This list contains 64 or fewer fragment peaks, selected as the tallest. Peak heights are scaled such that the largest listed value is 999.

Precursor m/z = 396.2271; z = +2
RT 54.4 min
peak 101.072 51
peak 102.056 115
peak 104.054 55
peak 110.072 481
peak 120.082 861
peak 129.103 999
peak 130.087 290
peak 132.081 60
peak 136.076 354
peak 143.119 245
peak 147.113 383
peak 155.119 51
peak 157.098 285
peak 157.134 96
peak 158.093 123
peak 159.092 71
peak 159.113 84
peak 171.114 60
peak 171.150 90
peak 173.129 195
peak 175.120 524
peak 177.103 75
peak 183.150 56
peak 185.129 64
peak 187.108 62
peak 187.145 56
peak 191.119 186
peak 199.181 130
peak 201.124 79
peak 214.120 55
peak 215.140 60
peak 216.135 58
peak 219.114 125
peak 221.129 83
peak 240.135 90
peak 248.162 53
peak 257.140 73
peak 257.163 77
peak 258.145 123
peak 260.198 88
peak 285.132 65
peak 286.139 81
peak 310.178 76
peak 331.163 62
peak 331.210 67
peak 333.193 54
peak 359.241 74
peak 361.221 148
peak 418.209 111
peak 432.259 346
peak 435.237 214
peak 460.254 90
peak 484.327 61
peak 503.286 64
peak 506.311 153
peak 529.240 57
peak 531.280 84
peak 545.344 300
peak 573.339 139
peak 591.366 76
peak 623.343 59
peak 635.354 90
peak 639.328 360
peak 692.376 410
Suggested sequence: VGEFALR
Posterior probability: 0.95
PTMs: none | Molecular formula: C36H58N10O10 | Calculated mass: 790.4337 Da | Precursor error: +7.5 ppm | Intensity explained: 37% | Neutral mass: 790.440 Da | Residues whose order the peaks leave open: A5-L6
Peak assignments: y1 at 175.120, y3 at 359.241, y4 at 506.311, y5 at 635.354, y6 at 692.376, b2 at 157.098, b3 at 286.139, y1-NH3 at 158.093, a2 at 129.103, a3 at 258.145, imm E at 102.056, imm F at 120.082
Likely interfering peptide: SKDSIILASVR (3+, m/z 396.91): b2 at 216.135, b3 at 331.163, y3 at 361.221, y4 at 432.259, b5 at 531.280, y5 at 545.344

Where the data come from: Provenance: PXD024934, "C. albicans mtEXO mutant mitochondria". Taxon: Candida albicans. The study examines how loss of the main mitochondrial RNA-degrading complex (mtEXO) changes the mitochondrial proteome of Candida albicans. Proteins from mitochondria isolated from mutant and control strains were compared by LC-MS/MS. Digestion enzyme: trypsin. These are HCD spectra acquired on LTQ Orbitrap Elite.